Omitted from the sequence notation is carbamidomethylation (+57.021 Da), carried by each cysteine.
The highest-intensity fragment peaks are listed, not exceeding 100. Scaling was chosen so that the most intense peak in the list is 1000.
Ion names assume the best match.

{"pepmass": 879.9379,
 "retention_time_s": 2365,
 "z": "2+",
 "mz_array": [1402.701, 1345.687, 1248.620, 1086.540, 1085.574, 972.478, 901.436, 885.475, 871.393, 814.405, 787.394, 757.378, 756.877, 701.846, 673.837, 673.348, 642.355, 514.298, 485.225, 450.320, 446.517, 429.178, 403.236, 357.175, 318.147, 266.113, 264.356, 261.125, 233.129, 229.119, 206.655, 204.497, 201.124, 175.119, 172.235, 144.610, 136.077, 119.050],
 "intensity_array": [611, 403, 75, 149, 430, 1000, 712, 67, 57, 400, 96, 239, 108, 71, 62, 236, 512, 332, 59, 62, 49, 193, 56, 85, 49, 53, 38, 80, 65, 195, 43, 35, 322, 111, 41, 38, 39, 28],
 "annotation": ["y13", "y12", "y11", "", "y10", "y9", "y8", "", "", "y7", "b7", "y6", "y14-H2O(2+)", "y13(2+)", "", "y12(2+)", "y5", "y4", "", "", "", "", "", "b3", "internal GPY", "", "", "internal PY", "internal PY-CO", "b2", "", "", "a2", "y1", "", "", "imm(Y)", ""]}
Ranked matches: {"N(+0.98)LQGPYLASGDQPLER": "99%"}
PTMs: deamidation on N1; Formula: C76H119N21O27; Error: +1.6 ppm; Intensity explained: 86%; From protein: Voltage-dependent L-type calcium channel subunit beta-1 (CACNB1, Q02641); Residues: 442-457; Protein's organism: Homo sapiens; Neutral mass: 1757.861 Da; Residues whose order the peaks leave open: N1-L2, P13-E15

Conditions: Organism of origin: Homo sapiens. Acquired with HCD fragmentation.